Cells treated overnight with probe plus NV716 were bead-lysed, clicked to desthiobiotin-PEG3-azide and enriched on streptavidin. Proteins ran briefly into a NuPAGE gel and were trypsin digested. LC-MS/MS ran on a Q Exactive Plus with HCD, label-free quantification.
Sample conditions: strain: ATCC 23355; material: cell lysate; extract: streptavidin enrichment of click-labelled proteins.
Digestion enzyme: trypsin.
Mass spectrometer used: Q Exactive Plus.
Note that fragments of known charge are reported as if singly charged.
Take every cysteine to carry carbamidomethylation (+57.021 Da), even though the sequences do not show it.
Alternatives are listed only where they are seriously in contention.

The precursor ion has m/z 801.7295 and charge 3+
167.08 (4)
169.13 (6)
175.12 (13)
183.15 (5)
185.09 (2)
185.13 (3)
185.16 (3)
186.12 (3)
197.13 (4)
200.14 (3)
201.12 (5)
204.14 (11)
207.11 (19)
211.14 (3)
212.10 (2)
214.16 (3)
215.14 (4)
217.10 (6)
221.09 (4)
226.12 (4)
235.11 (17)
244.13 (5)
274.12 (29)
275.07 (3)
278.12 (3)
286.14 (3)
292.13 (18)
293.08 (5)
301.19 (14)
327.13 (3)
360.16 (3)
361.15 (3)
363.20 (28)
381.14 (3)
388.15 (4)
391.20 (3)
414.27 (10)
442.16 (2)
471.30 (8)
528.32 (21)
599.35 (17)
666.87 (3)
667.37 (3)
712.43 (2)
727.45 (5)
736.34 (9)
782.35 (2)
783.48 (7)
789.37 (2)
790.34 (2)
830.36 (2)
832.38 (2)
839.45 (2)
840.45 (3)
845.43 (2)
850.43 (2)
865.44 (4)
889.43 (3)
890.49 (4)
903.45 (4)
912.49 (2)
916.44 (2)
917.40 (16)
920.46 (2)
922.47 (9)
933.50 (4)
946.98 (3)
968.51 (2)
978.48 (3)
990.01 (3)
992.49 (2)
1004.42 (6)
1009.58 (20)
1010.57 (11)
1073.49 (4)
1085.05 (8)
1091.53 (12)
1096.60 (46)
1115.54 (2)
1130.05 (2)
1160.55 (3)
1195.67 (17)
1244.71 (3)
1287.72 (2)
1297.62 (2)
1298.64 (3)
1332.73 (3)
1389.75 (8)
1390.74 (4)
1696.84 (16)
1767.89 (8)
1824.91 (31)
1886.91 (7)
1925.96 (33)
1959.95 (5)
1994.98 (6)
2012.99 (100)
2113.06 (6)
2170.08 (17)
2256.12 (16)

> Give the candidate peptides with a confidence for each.
FSGVSTGACFGHVSPEALAGGPIGK, confident

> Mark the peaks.
2012.99: y(21)+, 1096.60: y(12)+, 1925.96: y(20)+, 1824.91: y(19)+, 274.12: b(3)-H2O+, 363.20: a(4)+, 528.32: y(6)+, 1009.58: y(11)+, 207.11: a(2)+, 292.13: b(3)+, 235.11: b(2)+, 599.35: y(7)+, 1195.67: y(13)+, 2256.12: y(24)+, 1091.53: b(23)-H2O++, 204.14: y(2)+, 414.27: y(4)+, 1085.05: y(23)++, 1389.75: y(15)+, 471.30: y(5)+, 1767.89: y(18)+, 783.48: y(9)+, 1994.98: y(21)-H2O+, 217.10: b(2)-H2O+, 244.13: internal SGV, 183.15: internal PI-CO, 226.12: internal SGV-H2O, 167.08: internal SP-H2O, 666.87: y(14)++, 1332.73: y(14)+, 391.20: b(4)+, 211.14: internal PI, 185.13: internal AL, 186.12: y(2)-H2O+, 712.43: y(8)+, 212.10: internal GGP, 185.09: internal SP

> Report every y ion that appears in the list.
y2, y4, y5, y6, y7, y8, y9, y11, y12, y13, y14, y15, y18, y19, y20, y21, y23 and y24.